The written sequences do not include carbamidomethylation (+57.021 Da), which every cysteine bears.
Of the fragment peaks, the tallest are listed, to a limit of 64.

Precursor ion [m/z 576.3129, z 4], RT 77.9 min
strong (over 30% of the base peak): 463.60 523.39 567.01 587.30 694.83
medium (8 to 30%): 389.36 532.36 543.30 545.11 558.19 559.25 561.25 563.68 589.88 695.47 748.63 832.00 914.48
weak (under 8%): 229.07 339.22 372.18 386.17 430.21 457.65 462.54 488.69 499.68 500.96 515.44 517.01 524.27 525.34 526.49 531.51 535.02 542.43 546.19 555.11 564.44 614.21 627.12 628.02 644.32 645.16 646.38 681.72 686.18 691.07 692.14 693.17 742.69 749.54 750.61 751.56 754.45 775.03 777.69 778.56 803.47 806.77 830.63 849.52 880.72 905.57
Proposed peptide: CVIGLPGGCPLGPR[+10.0083]PIDQHIK[+8.0142] (0.99)
Molecular formula: C88[13C]12H166N24[15N]6O27S2; Matched intensity: 41%; From protein: UDP-N-acetylglucosamine 1-carboxyvinyltransferase 2 (murA2, P65456); Species: Staphylococcus aureus; Measured neutral mass: 2301.222 Da; Order not shown by the fragments: C1-G4, P13-K21
Peak identities:
* 694.83 = y(12) 2+
* 587.30 = y(16) 3+
* 463.60 = y(12) 3+
* 543.30 = b(5)
* 832.00 = y(15) 2+
* 914.48 = b(9)
* 589.88 = y(10) 2+
* 561.25 = y(9) 2+
* 430.21 = b(4)
* 803.47 = y(14) 2+
* 754.45 = b(8)
* 525.34 = b(5)-H2O
* 775.03 = y(13) 2+
* 646.38 = y(11) 2+

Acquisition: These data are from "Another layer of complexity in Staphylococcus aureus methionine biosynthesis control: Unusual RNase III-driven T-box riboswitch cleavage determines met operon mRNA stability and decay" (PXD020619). The biological material was derived from Staphylococcus aureus subsp. aureus str. Newman. Enzyme: trypsin. How were the ions fragmented? By CID. Expect fragment mass errors of up to 0.5 m/z.